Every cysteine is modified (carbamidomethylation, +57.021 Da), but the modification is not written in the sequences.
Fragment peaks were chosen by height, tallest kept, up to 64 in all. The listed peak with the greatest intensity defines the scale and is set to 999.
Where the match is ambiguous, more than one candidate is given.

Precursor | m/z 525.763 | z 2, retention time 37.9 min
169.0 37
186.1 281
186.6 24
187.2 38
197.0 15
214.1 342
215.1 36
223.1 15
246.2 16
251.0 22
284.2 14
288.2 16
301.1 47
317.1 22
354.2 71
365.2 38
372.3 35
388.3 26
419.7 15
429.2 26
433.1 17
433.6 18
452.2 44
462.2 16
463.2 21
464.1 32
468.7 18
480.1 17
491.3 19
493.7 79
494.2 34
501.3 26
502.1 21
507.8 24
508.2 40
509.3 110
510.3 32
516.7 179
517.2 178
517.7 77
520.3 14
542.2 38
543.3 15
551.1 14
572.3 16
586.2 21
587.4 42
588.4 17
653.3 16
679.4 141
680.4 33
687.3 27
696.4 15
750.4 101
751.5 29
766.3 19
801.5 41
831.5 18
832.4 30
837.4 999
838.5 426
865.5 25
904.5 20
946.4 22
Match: NVSAGLGSSMK
Reliability: confident
Monoisotopic mass: 1049.5175 Da
Bonds covered: 8 of 10
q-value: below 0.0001
Source protein: Carbamoyl-phosphate synthase (glutamine-hydrolyzing) (AB1Y20_015083, A0AB34JXG6)
Taxon: Prymnesium parvum
Neutral mass: 1049.511 Da
Annotation:
169.0 37 ?
186.1 281 a2
186.6 24 ?
187.2 38 ?
197.0 15 ?
214.1 342 b2
215.1 36 ?
223.1 15 ?
246.2 16 ?
251.0 22 ?
284.2 14 ?
288.2 16 ?
301.1 47 b3
317.1 22 ?
354.2 71 b4-H2O
365.2 38 y3
372.3 35 b4
388.3 26 ?
419.7 15 ?
429.2 26 b5
433.1 17 ?
433.6 18 ?
452.2 44 y4
462.2 16 ?
463.2 21 ?
464.1 32 ?
468.7 18 ?
480.1 17 ?
491.3 19 ?
493.7 79 ?
494.2 34 ?
501.3 26 ?
502.1 21 ?
507.8 24 ?
508.2 40 ?
509.3 110 y5
510.3 32 y5 iso1
516.7 179 p-H2O 2+
517.2 178 ?
517.7 77 ?
520.3 14 ?
542.2 38 b6
543.3 15 b6 iso1
551.1 14 ?
572.3 16 ?
586.2 21 ?
587.4 42 ?
588.4 17 ?
653.3 16 ?
679.4 141 y7
680.4 33 y7 iso1
687.3 27 ?
696.4 15 ?
750.4 101 y8
751.5 29 y8 iso1
766.3 19 ?
801.5 41 ?
831.5 18 ?
832.4 30 ?
837.4 999 y9
838.5 426 y9 iso1
865.5 25 ?
904.5 20 b10
946.4 22 ?

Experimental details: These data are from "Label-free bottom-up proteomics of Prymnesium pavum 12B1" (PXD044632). The sample material stems from Prymnesium parvum. Sample conditions: strain: 12B1; material: lyophilized cell pellet; extract: tryptic peptides (urea/SDS lysate). The protease used was trypsin. Fragmentation: CID; instrument: Orbitrap Fusion. Fragment tolerance: 0.5 m/z.